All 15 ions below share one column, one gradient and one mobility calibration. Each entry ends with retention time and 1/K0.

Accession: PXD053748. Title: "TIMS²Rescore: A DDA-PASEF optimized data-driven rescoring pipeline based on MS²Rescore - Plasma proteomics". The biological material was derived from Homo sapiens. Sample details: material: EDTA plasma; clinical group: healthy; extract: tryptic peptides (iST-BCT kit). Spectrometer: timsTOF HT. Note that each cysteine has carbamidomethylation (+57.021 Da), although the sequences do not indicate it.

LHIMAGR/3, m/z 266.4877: 16.4 min, 1/K0 0.662
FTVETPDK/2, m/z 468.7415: 25.0 min, 1/K0 0.818
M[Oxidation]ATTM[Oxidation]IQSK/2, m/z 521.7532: 7.0 min, 1/K0 0.839
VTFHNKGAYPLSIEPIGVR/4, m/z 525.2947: 47.1 min, 1/K0 0.868
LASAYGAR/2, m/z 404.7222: 10.4 min, 1/K0 0.781
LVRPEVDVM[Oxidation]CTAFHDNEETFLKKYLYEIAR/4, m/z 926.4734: 50.9 min, 1/K0 1.100
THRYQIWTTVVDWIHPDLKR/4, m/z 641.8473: 50.8 min, 1/K0 0.873
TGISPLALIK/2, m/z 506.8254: 51.0 min, 1/K0 0.851
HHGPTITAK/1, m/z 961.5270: 5.8 min, 1/K0 1.086
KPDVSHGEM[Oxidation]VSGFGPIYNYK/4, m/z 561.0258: 41.8 min, 1/K0 0.794
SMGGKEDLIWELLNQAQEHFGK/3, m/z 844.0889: 51.9 min, 1/K0 1.046
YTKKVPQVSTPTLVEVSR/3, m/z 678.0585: 38.9 min, 1/K0 0.884
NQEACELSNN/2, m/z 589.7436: 11.8 min, 1/K0 0.873
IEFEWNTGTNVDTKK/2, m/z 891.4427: 44.9 min, 1/K0 1.136
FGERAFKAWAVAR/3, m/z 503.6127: 41.7 min, 1/K0 0.827